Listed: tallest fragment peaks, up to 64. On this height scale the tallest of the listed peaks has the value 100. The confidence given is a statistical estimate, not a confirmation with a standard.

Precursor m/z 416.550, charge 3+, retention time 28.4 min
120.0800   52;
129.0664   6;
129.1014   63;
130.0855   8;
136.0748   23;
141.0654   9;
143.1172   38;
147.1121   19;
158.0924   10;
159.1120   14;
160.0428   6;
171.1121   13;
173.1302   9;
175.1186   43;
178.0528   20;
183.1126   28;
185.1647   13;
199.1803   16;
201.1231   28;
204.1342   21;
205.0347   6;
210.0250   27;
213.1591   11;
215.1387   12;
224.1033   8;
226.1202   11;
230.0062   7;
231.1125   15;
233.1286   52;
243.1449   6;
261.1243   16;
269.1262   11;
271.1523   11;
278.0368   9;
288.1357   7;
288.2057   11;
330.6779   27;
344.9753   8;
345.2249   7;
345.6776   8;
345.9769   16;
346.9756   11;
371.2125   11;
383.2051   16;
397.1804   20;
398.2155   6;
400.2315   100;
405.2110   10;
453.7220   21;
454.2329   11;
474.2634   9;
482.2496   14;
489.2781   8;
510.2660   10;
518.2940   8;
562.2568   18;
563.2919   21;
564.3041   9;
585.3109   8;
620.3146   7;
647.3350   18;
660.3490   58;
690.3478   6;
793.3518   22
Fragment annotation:
  147.1121 y1+ +K
  204.1342 y2+ +G
  562.2568 y5+ +DQD
  690.3478 y6+ +K
  345.6776 y6++
  793.3518 y7+ +C
  397.1804 y7++
  453.7220 y8++ +L
  510.2660 y9++ +I
  129.1014 y1-H2O+
  130.0855 y1-NH3+
  201.1231 a2+
Candidate sequences:
1. EVILCKDQDGK (prob. 99%)
Modifications: none; Molecular formula: C52H90N14O19S; Calculated mass: 1246.6227 Da; Explained intensity: 21%; Bonds covered: 7 of 10; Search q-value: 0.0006; From protein: Syntenin-1 (SDCBP, O00560); Protein's organism: Homo sapiens; Order taken from the database: E1-V2, D7-D9

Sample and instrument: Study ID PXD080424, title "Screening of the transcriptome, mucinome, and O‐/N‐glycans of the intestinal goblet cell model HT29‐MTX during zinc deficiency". The sample comes from Homo sapiens. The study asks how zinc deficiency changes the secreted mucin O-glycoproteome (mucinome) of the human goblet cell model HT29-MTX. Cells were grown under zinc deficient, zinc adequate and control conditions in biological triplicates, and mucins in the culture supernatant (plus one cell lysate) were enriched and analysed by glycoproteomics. The digest was prepared with trypsin. Recorded with HCD fragmentation (instrument: Orbitrap Eclipse).